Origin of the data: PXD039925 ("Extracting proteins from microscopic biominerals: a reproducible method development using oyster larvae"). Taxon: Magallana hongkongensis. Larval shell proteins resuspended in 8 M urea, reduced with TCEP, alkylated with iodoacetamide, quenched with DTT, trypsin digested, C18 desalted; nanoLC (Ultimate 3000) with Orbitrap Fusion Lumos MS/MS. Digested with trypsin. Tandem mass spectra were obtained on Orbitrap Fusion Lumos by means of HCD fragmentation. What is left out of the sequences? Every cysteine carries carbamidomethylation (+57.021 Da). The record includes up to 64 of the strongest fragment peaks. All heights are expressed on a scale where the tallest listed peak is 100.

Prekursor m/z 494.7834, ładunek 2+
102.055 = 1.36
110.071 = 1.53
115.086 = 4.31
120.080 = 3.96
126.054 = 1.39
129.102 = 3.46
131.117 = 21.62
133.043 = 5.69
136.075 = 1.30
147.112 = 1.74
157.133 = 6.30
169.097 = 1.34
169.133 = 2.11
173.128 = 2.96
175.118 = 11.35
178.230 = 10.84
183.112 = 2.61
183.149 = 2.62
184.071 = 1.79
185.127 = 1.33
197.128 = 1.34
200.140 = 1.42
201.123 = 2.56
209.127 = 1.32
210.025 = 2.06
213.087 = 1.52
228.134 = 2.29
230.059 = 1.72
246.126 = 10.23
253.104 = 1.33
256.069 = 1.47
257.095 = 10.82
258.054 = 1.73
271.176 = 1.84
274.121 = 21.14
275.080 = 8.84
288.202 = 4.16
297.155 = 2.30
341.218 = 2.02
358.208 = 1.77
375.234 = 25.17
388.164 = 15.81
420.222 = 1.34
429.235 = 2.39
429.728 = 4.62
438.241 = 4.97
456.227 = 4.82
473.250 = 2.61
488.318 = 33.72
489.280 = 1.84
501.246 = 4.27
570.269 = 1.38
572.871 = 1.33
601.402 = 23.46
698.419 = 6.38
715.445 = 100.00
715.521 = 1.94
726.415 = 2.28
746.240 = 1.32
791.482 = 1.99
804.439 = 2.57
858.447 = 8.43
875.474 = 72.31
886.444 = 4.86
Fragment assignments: [(175.118, "y1 +R"), (288.202, "y2 +I"), (375.234, "y3 +S"), (488.318, "y4 +L"), (601.402, "y5 +L"), (715.445, "y6 +N"), (875.474, "y7 +C"), (438.241, "y7^2+"), (274.121, "b2 +IC"), (388.164, "b3 +N"), (501.246, "b4 +L"), (271.176, "y2-17"), (358.208, "y3-17"), (698.419, "y6-17"), (858.447, "y7-17"), (429.235, "y7-18^2+"), (429.728, "y7-17^2+"), (246.126, "a2"), (473.250, "a4"), (173.128, "LS-28 internal"), (183.112, "LS-18 internal"), (200.140, "NL-28 internal"), (201.123, "LS internal"), (228.134, "NL internal"), (275.080, "CN internal"), (341.218, "NLL internal"), (133.043, "immonium C(cam)")]
Possible identities:
- ICNLLSIR (confidence 99%)
PTMs: only the fixed ones
Chemical formula: C42H77N13O12S
Theoretical neutral mass: 987.5535 Da
Mass error: -1.3 ppm
Intensity explained: 76%
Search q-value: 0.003
Source protein: Uncharacterized protein (A0A8W8L0A8)
Cleavage: one end was not made by the enzyme
Order taken from the database: none